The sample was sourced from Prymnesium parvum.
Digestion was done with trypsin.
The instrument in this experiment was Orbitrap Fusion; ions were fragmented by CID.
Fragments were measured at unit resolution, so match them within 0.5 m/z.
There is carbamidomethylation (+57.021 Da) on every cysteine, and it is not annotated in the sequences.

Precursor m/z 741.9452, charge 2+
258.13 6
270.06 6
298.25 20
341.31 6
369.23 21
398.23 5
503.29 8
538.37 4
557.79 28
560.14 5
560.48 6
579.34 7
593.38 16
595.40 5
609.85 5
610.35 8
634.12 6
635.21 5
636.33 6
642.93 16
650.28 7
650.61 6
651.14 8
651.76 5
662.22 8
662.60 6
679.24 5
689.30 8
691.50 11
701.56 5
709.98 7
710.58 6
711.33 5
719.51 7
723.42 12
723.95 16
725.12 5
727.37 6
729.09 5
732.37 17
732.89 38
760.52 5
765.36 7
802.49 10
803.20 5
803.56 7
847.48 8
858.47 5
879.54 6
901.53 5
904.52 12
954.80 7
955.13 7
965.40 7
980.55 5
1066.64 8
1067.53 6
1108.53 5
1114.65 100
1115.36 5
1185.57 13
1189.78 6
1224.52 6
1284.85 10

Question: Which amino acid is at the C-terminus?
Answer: It is lysine (K).

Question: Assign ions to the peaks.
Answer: 503.29 (y5); 560.48 (y6 +G); 760.52 (y8 +TV); 847.48 (y9 +S); 904.52 (y10 +G); 1114.65 (y12 +PI); 557.79 (y12++); 1185.57 (y13 +A); 593.38 (y13++); 1284.85 (y14 +V); 642.93 (y14++); 298.25 (b3 +VVV); 369.23 (b4 +A); 579.34 (b6 +PI); 636.33 (b7 +G); 723.42 (b8 +S); 980.55 (b11 +TVG); 341.31 (a4); 732.89 (p-H2O++)

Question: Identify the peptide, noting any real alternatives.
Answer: VVVAPIGSTVGGTVVK - 99%

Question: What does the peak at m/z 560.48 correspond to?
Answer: Identity of m/z 560.48: y6 - the last 6 residues (GGTVVK), charge 1+.